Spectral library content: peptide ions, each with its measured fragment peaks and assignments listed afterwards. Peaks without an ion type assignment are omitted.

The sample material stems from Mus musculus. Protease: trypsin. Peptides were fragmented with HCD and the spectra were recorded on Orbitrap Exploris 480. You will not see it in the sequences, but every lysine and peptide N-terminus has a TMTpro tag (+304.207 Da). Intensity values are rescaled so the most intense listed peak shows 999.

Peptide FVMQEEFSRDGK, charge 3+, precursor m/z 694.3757
1. 1530.767;191 [y10]
2. 1142.618;128 [y7]
3. 1068.538;195 [b6]
4. 939.498;222 [b5]
5. 849.479;114 [y5-NH3]
6. 810.453;267 [b4]
7. 682.395;442 [b3]
8. 623.371;303 [y3]
9. 551.353;778 [b2]
10. 523.359;138 [a2]
11. 508.343;568 [y2]
12. 507.290;222 [y6++]
13. 452.284;999 [b1]
14. 451.321;335 [y1]
15. 424.289;370 [a1]
16. 305.215;460 [cleaved tag]
17. 120.081;377 [F immonium]
18. 101.072;113 [Q immonium]
Confidence in the match: 99%

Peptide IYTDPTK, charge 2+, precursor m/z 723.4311
1. 1028.563;112 [y6]
2. 865.498;57 [y5]
3. 797.441;558 [b4]
4. 779.431;33 [b4-H2O]
5. 764.452;71 [y4]
6. 682.413;69 [b3]
7. 654.419;24 [a3]
8. 649.424;999 [y3]
9. 631.413;44 [y3-H2O]
10. 581.365;172 [b2]
11. 552.371;66 [y2]
12. 451.321;339 [y1]
13. 418.300;414 [b1]
14. 390.304;253 [a1]
15. 305.215;335 [cleaved tag]
16. 136.076;32 [Y immonium]
Confidence in the match: 99%